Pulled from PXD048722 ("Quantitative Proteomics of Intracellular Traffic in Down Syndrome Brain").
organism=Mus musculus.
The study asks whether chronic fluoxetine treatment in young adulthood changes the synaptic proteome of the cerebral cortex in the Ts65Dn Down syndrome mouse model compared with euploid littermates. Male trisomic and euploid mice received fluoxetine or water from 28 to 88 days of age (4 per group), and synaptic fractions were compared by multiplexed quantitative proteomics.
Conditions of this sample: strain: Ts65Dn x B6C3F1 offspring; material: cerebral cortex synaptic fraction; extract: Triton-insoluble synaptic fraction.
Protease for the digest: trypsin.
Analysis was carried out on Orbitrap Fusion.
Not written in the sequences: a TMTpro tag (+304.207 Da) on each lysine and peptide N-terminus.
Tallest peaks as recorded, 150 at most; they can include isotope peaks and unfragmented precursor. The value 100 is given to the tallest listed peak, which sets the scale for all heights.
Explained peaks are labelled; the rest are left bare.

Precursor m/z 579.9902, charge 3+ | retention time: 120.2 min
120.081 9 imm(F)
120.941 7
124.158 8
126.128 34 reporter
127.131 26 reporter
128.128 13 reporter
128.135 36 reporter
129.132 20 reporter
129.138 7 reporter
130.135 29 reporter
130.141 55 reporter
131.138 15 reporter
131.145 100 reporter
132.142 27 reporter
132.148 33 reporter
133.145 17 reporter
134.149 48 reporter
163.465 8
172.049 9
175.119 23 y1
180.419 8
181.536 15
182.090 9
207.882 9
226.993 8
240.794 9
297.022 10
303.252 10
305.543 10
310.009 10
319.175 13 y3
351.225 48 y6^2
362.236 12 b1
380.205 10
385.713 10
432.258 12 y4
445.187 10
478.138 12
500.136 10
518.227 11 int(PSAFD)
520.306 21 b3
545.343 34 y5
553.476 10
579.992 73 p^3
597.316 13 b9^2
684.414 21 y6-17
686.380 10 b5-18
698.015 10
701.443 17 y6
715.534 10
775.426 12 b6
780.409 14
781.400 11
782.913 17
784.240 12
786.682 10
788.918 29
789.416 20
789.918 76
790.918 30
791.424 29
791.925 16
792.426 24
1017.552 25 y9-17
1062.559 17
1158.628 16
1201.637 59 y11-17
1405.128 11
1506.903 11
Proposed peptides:
#1 GGTPSAFDRILGSR (prob. 0.99)
Modifications: only the fixed ones
Formula: C69[13C]7H125N21[15N]2O23
Precursor mass error: -0.4 ppm
Matched intensity: 61%
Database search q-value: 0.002
Organism: Mus musculus